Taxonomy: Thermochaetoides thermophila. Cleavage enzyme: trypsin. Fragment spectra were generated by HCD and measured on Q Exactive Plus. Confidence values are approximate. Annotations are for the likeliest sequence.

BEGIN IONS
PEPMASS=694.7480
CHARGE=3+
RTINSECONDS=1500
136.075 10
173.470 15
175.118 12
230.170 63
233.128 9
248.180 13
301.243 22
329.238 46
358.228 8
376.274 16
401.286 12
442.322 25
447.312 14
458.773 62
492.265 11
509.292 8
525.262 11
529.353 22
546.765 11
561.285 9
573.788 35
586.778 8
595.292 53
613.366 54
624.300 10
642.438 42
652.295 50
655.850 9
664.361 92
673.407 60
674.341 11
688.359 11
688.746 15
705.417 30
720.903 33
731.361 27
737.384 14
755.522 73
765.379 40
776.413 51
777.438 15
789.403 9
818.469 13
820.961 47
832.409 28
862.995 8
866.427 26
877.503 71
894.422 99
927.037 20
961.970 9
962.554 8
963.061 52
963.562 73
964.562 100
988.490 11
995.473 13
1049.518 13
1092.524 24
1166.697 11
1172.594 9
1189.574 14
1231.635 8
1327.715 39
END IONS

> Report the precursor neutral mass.
That works out to 2081.222 Da: (m/z − 1.00728) × 3.

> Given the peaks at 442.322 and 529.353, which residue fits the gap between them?
Delta = 87.031; match: serine (S) (residue mass 87.032).

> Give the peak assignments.
376.274	y1 +K(tmt)
447.312	y2 +A
673.407	y4 +PE
458.773	y6 2+ +SR
1327.715	y11
664.361	y11 2+
720.903	y12 2+ +L
777.438	y13 2+ +L
820.961	y14 2+ +S
877.503	y15 2+ +L
329.238	b1 +(tmt)-V
442.322	b2 +L
529.353	b3 +S
642.438	b4 +L
755.522	b5 +L
1166.697	b10
705.417	b12 2+ +SR
818.469	b14 2+ +PE
655.850	y11-NH3 2+
301.243	a1
688.746	parent-H2O 3+
230.170	intact tag

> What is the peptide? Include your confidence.
(tmt)-VLSLLPGGAESRPEAK(tmt)
Posterior probability: 99%

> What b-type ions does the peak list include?
b1, b2, b3, b4, b5, b10, b12 and b14.

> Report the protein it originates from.
Uncharacterized protein (CTHT_0057340, G0SCI4, Chaetomium thermophilum), residues 396 to 411.